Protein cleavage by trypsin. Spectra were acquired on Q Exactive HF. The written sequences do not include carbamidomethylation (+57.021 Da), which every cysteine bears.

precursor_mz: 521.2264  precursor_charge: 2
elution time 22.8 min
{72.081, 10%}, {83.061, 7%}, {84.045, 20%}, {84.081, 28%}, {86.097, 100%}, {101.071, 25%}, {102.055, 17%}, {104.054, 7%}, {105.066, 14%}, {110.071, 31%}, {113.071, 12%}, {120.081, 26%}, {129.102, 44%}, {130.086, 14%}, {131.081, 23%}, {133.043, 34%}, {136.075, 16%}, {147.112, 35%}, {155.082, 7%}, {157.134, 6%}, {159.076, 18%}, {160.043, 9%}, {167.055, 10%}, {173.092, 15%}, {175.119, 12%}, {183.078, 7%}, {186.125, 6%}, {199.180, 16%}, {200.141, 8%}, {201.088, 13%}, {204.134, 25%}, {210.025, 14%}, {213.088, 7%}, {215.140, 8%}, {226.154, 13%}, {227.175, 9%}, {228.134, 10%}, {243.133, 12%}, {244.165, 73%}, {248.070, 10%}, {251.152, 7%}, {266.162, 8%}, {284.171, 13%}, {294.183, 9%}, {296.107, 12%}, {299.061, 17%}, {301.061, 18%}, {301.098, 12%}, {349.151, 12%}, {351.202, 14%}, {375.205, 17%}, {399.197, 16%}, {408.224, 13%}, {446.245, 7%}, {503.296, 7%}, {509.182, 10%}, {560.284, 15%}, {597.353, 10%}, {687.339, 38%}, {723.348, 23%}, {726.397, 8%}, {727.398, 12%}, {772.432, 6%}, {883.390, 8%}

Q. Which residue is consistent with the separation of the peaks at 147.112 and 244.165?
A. The gap equals 97.053 and corresponds to proline (P), which has a residue mass of 97.053.

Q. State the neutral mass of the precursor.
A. That works out to 1040.438 Da: (m/z − 1.00728) × 2.

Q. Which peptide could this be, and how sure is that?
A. ASCYNAMPK (prob. 99%)

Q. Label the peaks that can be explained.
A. 84.081 is immonium K-NH3 | 104.054 is immonium M | 129.102 is y1-H2O | 130.086 is y1-NH3 | 131.081 is a2 | 133.043 is immonium C(cam) | 136.075 is immonium Y | 147.112 is y1 | 159.076 is b2 | 226.154 is y2-H2O | 244.165 is y2 | 301.098 is b3-H2O | 349.151 is int(YNA) | 375.205 is y3 | 446.245 is y4 | 509.182 is int(CYNA) | 560.284 is y5 | 723.348 is y6

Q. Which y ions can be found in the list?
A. y1, y2, y3, y4, y5 and y6.

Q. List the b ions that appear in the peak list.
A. b2.

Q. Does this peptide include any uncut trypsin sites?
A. Count: 0.

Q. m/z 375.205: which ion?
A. For m/z 375.205, the assignment is y3: the last 3 residues (MPK), charge 1+.